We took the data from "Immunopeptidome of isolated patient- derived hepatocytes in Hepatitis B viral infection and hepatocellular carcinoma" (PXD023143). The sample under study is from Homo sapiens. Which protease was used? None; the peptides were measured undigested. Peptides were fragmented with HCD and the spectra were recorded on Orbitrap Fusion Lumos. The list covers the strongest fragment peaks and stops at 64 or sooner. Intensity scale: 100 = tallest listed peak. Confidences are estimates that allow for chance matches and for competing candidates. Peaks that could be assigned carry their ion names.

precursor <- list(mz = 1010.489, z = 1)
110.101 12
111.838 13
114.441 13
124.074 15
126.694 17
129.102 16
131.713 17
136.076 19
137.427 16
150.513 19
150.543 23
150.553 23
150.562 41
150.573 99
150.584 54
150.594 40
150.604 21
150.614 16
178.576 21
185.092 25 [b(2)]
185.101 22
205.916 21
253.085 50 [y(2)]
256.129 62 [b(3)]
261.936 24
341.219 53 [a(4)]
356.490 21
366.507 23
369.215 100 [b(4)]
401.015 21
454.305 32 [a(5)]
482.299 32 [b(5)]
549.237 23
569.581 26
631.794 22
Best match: SPAIIFESM[Oxidation] (prob. 0.99)
Chemical formula: C45H71N9O15S
Theoretical neutral mass: 1009.4790 Da
Bonds covered: 5 of 8
Order not fixed by the main ion series: S1-P2, F6-E7, S8-M9